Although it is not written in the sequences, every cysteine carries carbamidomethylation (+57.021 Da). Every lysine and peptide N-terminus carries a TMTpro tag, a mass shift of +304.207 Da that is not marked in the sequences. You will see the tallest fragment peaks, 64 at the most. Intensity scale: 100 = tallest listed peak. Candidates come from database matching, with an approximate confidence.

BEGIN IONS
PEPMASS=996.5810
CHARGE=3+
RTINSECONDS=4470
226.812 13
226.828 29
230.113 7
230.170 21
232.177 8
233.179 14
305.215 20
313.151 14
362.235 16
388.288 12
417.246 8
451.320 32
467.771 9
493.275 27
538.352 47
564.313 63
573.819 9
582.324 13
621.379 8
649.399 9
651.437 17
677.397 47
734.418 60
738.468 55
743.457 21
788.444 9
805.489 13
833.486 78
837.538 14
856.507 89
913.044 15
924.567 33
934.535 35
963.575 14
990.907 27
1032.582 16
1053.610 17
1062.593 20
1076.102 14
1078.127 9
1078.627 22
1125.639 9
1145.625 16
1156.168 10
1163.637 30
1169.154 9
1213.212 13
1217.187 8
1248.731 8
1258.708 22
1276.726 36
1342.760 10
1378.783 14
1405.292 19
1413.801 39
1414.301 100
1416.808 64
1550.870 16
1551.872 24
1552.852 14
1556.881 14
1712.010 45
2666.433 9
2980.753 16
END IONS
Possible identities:
- GMALGVTQTLPEKESVSLSK - 99%
Molecular formula: C113[13C]21H230N26[15N]6O40S
Theoretical neutral mass: 2986.7194 Da
Precursor error: +0.6 ppm
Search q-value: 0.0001
Organism: Bdellovibrio bacteriovorus
Measured neutral mass: 2986.721 Da
Fragment ions: 451.320 = y1 +K | 538.352 = y2 +S | 651.437 = y3 +L | 738.468 = y4 +S | 837.538 = y5 +V | 924.567 = y6 +S | 1053.610 = y7 +E | 743.457 = y8^2+ +K | 1712.010 = y10 +PE | 856.507 = y10^2+ | 913.044 = y11^2+ +L | 963.575 = y12^2+ +T | 1078.127 = y14^2+ +TQ | 1156.168 = y16^2+ +GV | 362.235 = b1 +G | 493.275 = b2 +M | 564.313 = b3 +A | 677.397 = b4 +L | 734.418 = b5 +G | 833.486 = b6 +V | 934.535 = b7 +T | 1062.593 = b8 +Q | 1163.637 = b9 +T | 1276.726 = b10 +L | 1032.582 = b14^2+ | 1076.102 = b15^2+ +S | 1125.639 = b16^2+ +V | 1169.154 = b17^2+ +S | 1145.625 = b9-H2O | 1258.708 = b10-H2O | 1217.187 = b18-NH3^2+ | 649.399 = a4 | 805.489 = a6 | 1248.731 = a10 | 990.907 = precursor-NH3^3+ | 230.113 = int(TQ) | 788.444 = int(PEKE) | 305.215 = tag ion | 1078.627 = y14^2+ isotope

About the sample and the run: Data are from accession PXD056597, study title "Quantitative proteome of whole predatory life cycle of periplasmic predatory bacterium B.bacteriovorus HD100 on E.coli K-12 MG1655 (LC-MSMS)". The sample is from Bdellovibrio bacteriovorus HD100. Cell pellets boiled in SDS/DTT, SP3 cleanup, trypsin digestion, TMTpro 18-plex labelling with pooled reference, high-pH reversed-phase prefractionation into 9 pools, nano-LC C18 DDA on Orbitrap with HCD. Recorded for this sample: strain: HD100 and K-12 MG1655; material: cell pellet; genotype: wild type; medium: Ca/HEPES buffer. The proteins were cleaved with trypsin. Acquisition was done on Orbitrap Fusion Lumos.